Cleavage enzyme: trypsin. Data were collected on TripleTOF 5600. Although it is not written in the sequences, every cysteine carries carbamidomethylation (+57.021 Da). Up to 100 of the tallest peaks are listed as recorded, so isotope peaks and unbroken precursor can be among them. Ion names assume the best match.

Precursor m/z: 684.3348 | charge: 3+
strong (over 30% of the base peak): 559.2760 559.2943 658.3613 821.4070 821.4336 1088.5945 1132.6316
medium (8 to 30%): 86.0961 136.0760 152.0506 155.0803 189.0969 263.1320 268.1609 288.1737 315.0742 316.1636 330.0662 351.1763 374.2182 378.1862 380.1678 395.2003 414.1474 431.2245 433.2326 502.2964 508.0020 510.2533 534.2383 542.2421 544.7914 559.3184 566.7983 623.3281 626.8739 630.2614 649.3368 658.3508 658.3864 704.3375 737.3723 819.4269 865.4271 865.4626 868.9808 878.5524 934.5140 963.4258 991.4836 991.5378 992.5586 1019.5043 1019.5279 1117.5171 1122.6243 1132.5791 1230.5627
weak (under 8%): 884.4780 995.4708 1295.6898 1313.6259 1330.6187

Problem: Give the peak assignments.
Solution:
374.2182 → y3 +QAR
559.2943 → y5 +GQ
658.3613 → y6 +V
821.4336 → y7 +Y
934.5140 → y8 +L
991.5378 → y9 +G
1088.5945 → y10 +P
544.7914 → y10(2+)
819.4269 → y15(2+)
868.9808 → y16(2+) +V
315.0742 → b2 +S[+79.9663]F
414.1474 → b3 +V
963.4258 → b8
1230.5627 → b11 +PGL
316.1636 → b3-H3PO4
623.3281 → b6-H3PO4
737.3723 → b7-H3PO4
865.4271 → b8-H3PO4
1019.5043 → b10-H3PO4
510.2533 → b10-H3PO4(2+)
1132.5791 → b11-H3PO4
566.7983 → b11-H3PO4(2+)
155.0803 → PG internal
351.1763 → VHN internal
380.1678 → HNQ internal
86.0961 → immonium L/I
136.0760 → immonium Y

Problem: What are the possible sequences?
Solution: S[+79.9663]FVAVHNQPGLYVGQQAR - 0.99